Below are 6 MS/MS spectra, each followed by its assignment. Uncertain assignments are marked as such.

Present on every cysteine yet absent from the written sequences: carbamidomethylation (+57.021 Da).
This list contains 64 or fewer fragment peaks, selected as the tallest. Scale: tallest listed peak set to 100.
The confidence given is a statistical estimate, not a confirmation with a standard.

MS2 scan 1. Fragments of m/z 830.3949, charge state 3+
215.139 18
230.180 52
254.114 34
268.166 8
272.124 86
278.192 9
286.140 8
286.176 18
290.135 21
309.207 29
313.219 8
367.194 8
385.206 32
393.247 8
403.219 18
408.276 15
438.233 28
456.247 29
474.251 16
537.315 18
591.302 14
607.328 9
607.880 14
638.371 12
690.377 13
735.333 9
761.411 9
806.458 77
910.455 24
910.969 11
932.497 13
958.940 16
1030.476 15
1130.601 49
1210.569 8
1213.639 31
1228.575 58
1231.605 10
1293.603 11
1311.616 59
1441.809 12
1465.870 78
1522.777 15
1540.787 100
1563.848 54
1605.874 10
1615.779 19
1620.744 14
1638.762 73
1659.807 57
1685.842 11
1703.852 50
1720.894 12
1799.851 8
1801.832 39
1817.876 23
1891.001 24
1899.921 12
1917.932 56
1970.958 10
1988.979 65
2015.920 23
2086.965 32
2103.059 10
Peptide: STTLAVDYPK[Label:2H(4)]T[Phospho]PTGS[Phospho]PATEVSAK[Label:2H(4)], 98%
Modifications: a SILAC label on K10, phosphorylation on T11, phosphorylation on S15 and a SILAC label on K23 | Protein match: Lysine-specific demethylase 2B (KDM2B, Q8NHM5) | Observed mass: 2488.163 Da
Matched peaks: 309.207 y3; 408.276 y4; 537.315 y5; 638.371 y6; 806.458 y8; 1030.476 y10; 1228.575 y12; 1638.762 y15; 1801.832 y16; 958.940 y17 2+; 2015.920 y18; 2086.965 y19; 290.135 b3; 403.219 b4; 474.251 b5; 932.497 y10-H3PO4; 1130.601 y12-H3PO4; 1210.569 y12-H2O; 1311.616 y13-H3PO4; 1540.787 y15-H3PO4; 1620.744 y15-H2O; 1703.852 y16-H3PO4; 1917.932 y18-H3PO4; 1988.979 y19-H3PO4; 272.124 b3-H2O; 385.206 b4-H2O; 456.247 b5-H2O; 215.139 internal TL; 230.180 internal PK[Label:2H(4)]; 268.166 internal TLA-H2O; 286.140 internal AVD; 286.176 internal TLA; 393.247 internal YPK[Label:2H(4)]

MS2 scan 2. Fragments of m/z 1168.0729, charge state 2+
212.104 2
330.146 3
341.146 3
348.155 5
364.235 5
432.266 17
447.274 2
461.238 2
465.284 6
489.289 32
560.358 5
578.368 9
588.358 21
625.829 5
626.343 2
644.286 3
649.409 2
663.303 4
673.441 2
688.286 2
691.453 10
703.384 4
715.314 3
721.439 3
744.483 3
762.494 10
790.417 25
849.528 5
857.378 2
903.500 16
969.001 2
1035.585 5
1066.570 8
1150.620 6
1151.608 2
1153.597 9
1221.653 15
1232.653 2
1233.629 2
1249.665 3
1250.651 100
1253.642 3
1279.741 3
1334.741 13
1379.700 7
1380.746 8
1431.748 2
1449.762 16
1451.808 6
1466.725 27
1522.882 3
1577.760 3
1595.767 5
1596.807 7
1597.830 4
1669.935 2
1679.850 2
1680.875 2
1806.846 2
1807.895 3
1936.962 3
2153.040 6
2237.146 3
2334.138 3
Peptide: APSAGS[Phospho]DFAATSGTLTVTNLLEK[Label:2H(4)], 55%; or APS[Phospho]AGSDFAATSGTLTVTNLLEK[Label:2H(4)], 25%
Localization is not certain.
Protein match: ATPase family gene 2 protein homolog A (AFG2A, Q8NB90) | Observed mass: 2334.131 Da
Matched peaks for the first candidate: 721.439 y6; 1279.741 y12; 1451.808 y14; 1522.882 y15; 1669.935 y16; 715.314 b8-H3PO4; 857.378 b10-H3PO4

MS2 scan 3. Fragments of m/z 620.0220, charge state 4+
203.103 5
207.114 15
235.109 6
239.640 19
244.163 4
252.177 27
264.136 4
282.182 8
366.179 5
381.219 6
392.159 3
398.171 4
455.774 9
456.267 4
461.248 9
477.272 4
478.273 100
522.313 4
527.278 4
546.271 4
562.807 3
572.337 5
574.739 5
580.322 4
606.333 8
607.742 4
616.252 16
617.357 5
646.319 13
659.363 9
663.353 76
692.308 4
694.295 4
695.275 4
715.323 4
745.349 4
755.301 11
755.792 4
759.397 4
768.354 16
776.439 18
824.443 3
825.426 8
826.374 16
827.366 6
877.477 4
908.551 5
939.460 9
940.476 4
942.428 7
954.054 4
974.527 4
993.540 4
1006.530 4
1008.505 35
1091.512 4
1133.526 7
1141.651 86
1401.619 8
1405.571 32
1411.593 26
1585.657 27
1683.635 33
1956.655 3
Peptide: SS[Phospho]PVNNHHSPGQT[Phospho]PTLGQPEAR[Label:13C(6)], 30%; or SSPVNNHHS[Phospho]PGQT[Phospho]PTLGQPEAR[Label:13C(6)], 25%; or S[Phospho]SPVNNHHSPGQT[Phospho]PTLGQPEAR[Label:13C(6)], 15%; or SS[Phospho]PVNNHHS[Phospho]PGQTPTLGQPEAR[Label:13C(6)], 10%
Localization is not certain.
Observed mass: 2476.059 Da
Matched peaks for the first candidate: 252.177 y2; 381.219 y3; 478.273 y4; 239.640 y4 2+; 606.333 y5; 663.353 y6; 776.439 y7; 877.477 y8; 461.248 y4-NH3; 942.428 b9-H3PO4; 1405.571 b13-H3PO4; 1683.635 b15-H2O

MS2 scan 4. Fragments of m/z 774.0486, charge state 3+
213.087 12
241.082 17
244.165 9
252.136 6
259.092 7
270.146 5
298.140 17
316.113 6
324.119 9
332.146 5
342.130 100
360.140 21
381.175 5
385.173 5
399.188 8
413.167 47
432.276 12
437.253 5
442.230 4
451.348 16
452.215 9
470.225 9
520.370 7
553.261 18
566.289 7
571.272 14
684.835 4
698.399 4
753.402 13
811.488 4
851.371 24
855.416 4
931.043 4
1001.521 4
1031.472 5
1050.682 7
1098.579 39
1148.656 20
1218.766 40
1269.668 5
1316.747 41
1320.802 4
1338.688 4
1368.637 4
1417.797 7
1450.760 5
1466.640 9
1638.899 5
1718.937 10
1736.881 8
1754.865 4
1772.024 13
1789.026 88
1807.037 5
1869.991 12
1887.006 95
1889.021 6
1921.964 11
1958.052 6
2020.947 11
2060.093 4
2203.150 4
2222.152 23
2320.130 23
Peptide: unassigned
Observed mass: 2319.124 Da

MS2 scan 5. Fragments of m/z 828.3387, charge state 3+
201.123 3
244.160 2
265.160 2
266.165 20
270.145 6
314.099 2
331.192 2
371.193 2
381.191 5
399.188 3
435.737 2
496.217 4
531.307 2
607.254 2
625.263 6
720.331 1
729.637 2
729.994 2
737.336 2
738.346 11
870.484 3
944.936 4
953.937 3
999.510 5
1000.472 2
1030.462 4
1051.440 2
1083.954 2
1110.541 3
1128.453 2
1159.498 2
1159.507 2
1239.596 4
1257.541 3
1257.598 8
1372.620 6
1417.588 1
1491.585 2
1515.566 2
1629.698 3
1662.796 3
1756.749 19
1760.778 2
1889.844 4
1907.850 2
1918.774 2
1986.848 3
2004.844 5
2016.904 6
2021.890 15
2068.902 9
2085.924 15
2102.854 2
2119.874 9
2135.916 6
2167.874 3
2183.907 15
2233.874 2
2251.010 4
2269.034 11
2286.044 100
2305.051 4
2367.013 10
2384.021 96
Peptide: SIS[Phospho]EK[Label:2H(4)]GS[Phospho]EEDEEEK[Label:2H(4)]LEDDDK[Label:2H(4)], 85%; or S[Phospho]ISEK[Label:2H(4)]GS[Phospho]EEDEEEK[Label:2H(4)]LEDDDK[Label:2H(4)], 10%
Localization is not certain.
Modifications: phosphorylation on S3, a SILAC label on K5, phosphorylation on S7, a SILAC label on K14 and a SILAC label on K20 | Protein match: Chromodomain-helicase-DNA-binding protein 7 (CHD7, Q9P2D1) | Observed mass: 2481.994 Da
Matched peaks for the first candidate: 266.165 y2; 381.191 y3; 496.217 y4; 625.263 y5; 738.346 y6; 435.737 y7 2+; 999.510 y8; 1257.598 y10; 1372.620 y11; 1986.848 y16; 201.123 b2; 607.254 y5-H2O; 720.331 y6-H2O; 1110.541 y9-H2O; 1756.749 y15-H3PO4; 944.936 y16-H3PO4 2+; 270.145 b3-H3PO4; 399.188 b4-H3PO4; 531.307 b5-H3PO4; 1515.566 b13-H3PO4; 1760.778 b15-H3PO4; 2004.844 b17-H3PO4; 2119.874 b18-H3PO4

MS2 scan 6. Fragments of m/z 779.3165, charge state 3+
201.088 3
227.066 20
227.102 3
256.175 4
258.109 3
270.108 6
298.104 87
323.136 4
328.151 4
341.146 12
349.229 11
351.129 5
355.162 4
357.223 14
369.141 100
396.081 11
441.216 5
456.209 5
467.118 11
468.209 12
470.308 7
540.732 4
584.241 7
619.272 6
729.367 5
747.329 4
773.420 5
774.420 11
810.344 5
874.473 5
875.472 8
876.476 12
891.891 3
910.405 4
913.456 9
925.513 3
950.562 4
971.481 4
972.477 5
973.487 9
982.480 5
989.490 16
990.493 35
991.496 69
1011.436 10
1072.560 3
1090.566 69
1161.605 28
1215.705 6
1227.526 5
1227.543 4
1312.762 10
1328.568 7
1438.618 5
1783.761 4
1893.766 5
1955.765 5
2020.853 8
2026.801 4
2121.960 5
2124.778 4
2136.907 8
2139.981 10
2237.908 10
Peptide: TPEQYYQTFS[Phospho]PSSSHS[Phospho]PAR[Label:13C(6)], 55%; or TPEQYYQTFS[Phospho]PSSS[Phospho]HSPAR[Label:13C(6)], 20%; or TPEQYYQTFS[Phospho]PSS[Phospho]SHSPAR[Label:13C(6)], 15%
Localization is not certain.
Protein match: Retinoic acid-induced protein 1 (RAI1, Q7Z5J4) | Observed mass: 2334.928 Da
Matched peaks for the first candidate: 349.229 y3; 328.151 b3; 456.209 b4; 619.272 b5; 1011.436 b8; 729.367 y7-H3PO4; 913.456 y9-H3PO4; 540.732 y10-H3PO4 2+; 1328.568 y12-H3PO4; 810.344 y14-H3PO4 2+; 891.891 y15-H3PO4 2+; 2136.907 y18-H3PO4; 1227.526 b10-H3PO4

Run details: The analysed material came from Homo sapiens. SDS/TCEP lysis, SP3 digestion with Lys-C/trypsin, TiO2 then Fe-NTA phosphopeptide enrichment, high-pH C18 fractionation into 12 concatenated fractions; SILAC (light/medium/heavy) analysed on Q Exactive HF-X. Protein digestion was performed with trypsin. Mass spectrometer used: Q Exactive HF-X. Fragment m/z values are singly charged equivalents where a charge could be assigned, and as recorded otherwise.